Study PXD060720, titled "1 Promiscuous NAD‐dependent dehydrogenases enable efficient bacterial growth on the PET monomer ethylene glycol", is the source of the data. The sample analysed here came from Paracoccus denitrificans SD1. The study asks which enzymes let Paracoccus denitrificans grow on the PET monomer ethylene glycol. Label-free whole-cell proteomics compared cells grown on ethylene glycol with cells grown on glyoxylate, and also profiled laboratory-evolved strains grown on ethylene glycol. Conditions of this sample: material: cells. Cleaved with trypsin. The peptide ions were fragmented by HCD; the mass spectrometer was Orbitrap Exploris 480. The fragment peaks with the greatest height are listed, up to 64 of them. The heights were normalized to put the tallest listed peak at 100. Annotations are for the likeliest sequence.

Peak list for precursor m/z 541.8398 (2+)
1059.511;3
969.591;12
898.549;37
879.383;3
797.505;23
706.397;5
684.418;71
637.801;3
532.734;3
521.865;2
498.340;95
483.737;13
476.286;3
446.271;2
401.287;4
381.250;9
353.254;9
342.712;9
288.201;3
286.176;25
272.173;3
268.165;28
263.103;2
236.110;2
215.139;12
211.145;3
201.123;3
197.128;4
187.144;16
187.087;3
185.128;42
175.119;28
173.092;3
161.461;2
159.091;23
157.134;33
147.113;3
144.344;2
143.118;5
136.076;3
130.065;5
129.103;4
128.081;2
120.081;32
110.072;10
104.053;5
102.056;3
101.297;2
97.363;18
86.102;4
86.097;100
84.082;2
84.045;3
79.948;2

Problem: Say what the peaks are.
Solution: {"y1+ +R": 175.119, "y2+ +L": 288.201, "y3+ +L": 401.287, "y4+ +P": 498.340, "y5+ +W": 684.418, "y5++": 342.712, "y6+ +L": 797.505, "y7+ +T": 898.549, "y8+ +A": 969.591, "b2+ +LA": 185.128, "b3+ +T": 286.176, "b3-H2O+": 268.165, "b4-H2O+": 381.250, "a2+": 157.134, "AT internal": 173.092, "TL-CO internal": 187.144, "TL-H2O internal": 197.128, "PL internal": 211.145, "TL internal": 215.139, "imm. L/I": 86.097, "imm. W": 159.091}

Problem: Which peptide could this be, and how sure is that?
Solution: LATLWPLLR (confident)